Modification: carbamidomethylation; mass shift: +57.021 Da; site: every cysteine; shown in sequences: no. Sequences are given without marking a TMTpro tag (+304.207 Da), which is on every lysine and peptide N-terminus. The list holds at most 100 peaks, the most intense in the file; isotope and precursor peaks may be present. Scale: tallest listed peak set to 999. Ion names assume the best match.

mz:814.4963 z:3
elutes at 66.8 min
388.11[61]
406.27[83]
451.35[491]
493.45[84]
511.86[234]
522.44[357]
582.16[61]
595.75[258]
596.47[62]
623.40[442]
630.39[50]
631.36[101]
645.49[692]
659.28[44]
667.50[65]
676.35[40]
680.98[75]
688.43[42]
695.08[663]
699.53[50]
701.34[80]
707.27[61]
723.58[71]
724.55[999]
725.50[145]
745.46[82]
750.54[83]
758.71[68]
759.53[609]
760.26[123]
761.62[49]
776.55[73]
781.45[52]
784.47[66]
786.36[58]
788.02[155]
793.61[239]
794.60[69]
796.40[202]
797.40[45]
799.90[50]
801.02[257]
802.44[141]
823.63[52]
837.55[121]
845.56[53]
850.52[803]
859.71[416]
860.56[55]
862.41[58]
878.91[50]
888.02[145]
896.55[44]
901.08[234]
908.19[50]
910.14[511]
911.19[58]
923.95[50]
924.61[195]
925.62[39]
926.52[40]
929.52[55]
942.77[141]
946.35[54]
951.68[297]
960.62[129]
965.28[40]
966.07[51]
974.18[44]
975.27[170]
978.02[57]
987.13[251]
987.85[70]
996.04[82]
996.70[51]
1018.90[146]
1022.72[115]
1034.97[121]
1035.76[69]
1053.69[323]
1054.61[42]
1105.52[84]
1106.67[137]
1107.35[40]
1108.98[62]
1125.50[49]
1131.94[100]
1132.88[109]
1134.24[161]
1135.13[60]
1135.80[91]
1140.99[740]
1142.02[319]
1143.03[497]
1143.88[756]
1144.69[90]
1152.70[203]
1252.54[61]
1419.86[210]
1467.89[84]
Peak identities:
m/z 406.27: b1
m/z 451.35: y1
m/z 493.45: b2
m/z 511.86: b4 2+
m/z 522.44: y2
m/z 623.40: y3
m/z 645.49: b7 2+
m/z 695.08: b8 2+
m/z 724.55: y4
m/z 725.50: y4 iso1
m/z 750.54: b9-H2O 2+
m/z 759.53: b9 2+
m/z 801.02: b10-H2O 2+
m/z 823.63: y5
m/z 850.52: b11-H2O 2+
m/z 859.71: b11 2+
m/z 901.08: b12-H2O 2+
m/z 910.14: b12 2+
m/z 924.61: y6
m/z 925.62: y6 iso1
m/z 926.52: y12 2+
m/z 951.68: b13-H2O 2+
m/z 960.62: b13 2+
m/z 975.27: y13 2+
m/z 987.13: b14-H2O 2+
m/z 996.04: b14 2+
m/z 1018.90: y14 2+
m/z 1022.72: b4
m/z 1053.69: y7
m/z 1054.61: y7 iso1
m/z 1152.70: y8
m/z 1419.86: y11
Sequences that fit:
1. TSPKPAVVETVTTAK (near certain, 99%)
Calculated monoisotopic mass: 2440.4723 Da; Precursor mass error: -2.1 ppm; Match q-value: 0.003; Residues whose order the peaks leave open: P5-V7

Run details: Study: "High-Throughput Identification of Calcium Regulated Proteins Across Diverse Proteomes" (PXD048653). Origin (species): Homo sapiens. Experimental condition: strain: HEK293T; material: cell lysate, soluble fraction after heating; treatment: thermal gradient 42-62 °C (PISA); fraction: 2. enzyme=trypsin. These are CID spectra acquired on Orbitrap Eclipse. Fragment masses are of low resolution, good to about 0.5 m/z.